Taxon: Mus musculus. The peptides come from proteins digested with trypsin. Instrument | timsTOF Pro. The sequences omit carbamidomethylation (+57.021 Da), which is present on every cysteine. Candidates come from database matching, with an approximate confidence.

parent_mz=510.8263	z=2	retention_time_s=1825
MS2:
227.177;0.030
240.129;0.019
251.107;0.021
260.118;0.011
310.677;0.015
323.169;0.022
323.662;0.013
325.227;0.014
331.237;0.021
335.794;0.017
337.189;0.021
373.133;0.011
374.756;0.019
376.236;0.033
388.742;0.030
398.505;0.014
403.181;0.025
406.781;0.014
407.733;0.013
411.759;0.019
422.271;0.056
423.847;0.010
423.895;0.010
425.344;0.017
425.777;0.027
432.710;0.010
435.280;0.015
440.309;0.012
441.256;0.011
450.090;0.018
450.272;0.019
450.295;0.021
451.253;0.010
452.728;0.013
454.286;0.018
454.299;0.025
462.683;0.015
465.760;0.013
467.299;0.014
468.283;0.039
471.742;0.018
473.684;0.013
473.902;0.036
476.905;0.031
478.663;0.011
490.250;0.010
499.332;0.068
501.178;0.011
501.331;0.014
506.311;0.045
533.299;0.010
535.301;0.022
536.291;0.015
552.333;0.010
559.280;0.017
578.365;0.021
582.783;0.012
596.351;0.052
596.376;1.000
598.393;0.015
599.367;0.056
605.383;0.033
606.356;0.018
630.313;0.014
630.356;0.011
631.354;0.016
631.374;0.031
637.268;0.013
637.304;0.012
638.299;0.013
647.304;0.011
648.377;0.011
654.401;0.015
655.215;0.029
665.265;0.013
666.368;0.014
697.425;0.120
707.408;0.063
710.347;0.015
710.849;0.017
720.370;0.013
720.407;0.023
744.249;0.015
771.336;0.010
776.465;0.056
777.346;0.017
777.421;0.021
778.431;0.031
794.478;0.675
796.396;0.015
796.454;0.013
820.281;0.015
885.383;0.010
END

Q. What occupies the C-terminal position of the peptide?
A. Lysine, written K.

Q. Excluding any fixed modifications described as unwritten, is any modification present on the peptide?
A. No, none.

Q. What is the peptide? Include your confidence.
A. ILPTPPAALK [near certain, 99%]

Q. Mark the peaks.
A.
ion	m/z
b2	227.177
y3	331.237
PPAA internal	337.189
y8-H2O²⁺	388.742
PPAAL internal	450.272
y9²⁺	454.286
y5	499.332
y6	596.376
y7	697.425
y8-H2O	776.465
y8	794.478

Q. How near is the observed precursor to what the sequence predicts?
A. Theory gives m/z 510.8262; the error is then +0.1 ppm.